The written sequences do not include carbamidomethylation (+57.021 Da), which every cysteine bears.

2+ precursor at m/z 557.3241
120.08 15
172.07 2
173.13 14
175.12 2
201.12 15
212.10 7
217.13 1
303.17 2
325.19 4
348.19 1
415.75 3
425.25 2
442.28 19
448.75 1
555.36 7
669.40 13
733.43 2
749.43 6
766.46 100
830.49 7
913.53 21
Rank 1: SLFPNLPAVR
Confidence: 99%
Modified residues: none | Formula: C52H84N14O13 | Monoisotopic mass: 1112.6342 Da | Mass error: -0.5 ppm | Explained intensity: 93% | From protein: Rho guanine nucleotide exchange factor 1-like isoform X1 (LOC113497288, A0A7E5VW62) | Precursor neutral mass: 1112.634 Da | Order not shown by the fragments: S1-L2, P7-V9
Peak assignments: y1 175.12, y4 442.28, y5 555.36, y6 669.40, y7 766.46, y8 913.53, b2 201.12, b3 348.19, y4-NH3 425.25, y7-NH3 749.43, y8-NH3(2+) 448.75, a2 173.13, int. PN 212.10, int. PNL 325.19, imm(F) 120.08

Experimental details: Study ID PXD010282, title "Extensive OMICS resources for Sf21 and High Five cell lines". Species in the dataset: Spodoptera frugiperda and Trichoplusia ni. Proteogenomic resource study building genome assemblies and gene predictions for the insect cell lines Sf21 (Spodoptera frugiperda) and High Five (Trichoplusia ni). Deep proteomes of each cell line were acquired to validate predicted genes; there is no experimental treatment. The sample: strain: High Five; material: cells; extract: tryptic peptides, high pH reversed-phase prefractionated; method: MaxQuant Andromeda peak list, HCD FTMS. The enzyme used for digestion was trypsin. Processing: isotope clusters collapsed and converted to charge 1; other peaks left as measured.